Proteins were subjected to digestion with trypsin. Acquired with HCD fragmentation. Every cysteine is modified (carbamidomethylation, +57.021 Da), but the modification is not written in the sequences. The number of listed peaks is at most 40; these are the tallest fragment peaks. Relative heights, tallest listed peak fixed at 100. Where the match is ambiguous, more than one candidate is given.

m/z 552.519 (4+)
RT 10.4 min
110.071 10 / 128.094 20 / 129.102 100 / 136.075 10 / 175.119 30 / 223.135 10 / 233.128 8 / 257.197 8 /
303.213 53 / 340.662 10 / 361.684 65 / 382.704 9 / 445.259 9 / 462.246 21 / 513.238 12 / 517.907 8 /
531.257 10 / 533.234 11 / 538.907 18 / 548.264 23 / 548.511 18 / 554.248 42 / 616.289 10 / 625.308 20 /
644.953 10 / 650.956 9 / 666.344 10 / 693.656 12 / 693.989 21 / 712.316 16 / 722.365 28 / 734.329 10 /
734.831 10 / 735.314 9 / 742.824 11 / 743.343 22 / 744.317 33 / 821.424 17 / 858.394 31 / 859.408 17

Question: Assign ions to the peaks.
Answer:
y1 +R 175.119
y3 +TW 462.246
y4 +Y 625.308
y5 +P 722.365
y5++ 361.684
y6 +H 859.408
y10++ 666.344
y12+++ +ME 531.257
y15+++ +EDD 650.956
y16+++ +K 693.656
b2 +KK 257.197
b2++ 129.102
b5 +EDD 616.289
b12++ 743.343
b12-NH3++ 734.831
p-NH3++++ 548.264
H immonium 110.071
Y immonium 136.075
p-NH3++++ 13C 548.511
y16+++ 13C 693.989

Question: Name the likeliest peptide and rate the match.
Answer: KKEDDMETKKDHPYTWR
ID confidence: 99%
Close rivals: nothing close

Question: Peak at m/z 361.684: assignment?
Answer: Peak m/z 361.684 -> y5++: the last 5 residues (PYTWR), charge 2+.

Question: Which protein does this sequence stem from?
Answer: Protein phosphatase methylesterase 1 (PPME1, Q9Y570), residues 272 to 288.

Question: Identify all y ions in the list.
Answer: y1, y3, y4, y5, y6, y10, y12, y15 and y16.

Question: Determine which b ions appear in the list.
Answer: b2, b5 and b12.